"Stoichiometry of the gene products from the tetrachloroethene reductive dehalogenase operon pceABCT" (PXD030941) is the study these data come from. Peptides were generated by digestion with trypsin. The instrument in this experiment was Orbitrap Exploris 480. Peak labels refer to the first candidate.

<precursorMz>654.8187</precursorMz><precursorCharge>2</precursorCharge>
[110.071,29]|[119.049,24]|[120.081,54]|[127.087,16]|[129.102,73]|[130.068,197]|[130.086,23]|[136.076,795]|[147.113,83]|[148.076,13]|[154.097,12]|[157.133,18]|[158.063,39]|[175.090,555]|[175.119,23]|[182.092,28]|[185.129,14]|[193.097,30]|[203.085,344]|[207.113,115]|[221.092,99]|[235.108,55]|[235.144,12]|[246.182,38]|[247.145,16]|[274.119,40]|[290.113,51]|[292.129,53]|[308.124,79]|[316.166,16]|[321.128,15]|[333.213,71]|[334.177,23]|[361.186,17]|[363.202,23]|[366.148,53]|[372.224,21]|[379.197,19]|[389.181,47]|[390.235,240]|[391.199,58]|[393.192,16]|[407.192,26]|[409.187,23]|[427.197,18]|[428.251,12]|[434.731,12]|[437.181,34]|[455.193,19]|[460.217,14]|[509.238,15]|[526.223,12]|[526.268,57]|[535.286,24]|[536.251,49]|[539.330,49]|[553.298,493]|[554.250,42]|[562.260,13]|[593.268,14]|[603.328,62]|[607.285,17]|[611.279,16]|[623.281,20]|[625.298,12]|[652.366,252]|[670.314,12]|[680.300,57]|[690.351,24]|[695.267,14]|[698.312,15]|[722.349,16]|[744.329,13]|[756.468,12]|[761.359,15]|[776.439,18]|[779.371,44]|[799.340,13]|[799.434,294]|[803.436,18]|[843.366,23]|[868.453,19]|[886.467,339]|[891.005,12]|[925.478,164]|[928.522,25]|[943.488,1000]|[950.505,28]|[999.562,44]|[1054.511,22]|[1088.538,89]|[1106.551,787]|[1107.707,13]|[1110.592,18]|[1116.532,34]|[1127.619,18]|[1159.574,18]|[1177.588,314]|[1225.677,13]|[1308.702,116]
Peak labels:
mz,ion
147.113,y1
246.182,y2
333.213,y3
390.235,y4
553.298,y5
652.366,y6
799.434,y7
886.467,y8
943.488,y9
1106.551,y10
1177.588,y11
203.085,b2
366.148,b3
129.102,y1-H2O
130.086,y1-NH3
372.224,y4-H2O
535.286,y5-H2O
868.453,y8-H2O
434.731,y8-H2O^2+
925.478,y9-H2O
1088.538,y10-H2O
1159.574,y11-H2O
175.090,a2
193.097,int(YG-CO)
207.113,int(AY-CO)
221.092,int(YG)
235.108,int(AY)
247.145,int(FV)
290.113,int(YGS-H2O)
292.129,int(AYG)
308.124,int(YGS)
316.166,int(SFV-H2O)
334.177,int(SFV)
391.199,int(GSFV)
407.192,int(VYGS)
455.193,int(YGSF)
120.081,Imm-F
136.076,Imm-Y
Call: MAYGSFVYGSVK
Posterior probability: 0.99
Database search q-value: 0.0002
Order taken from the database: none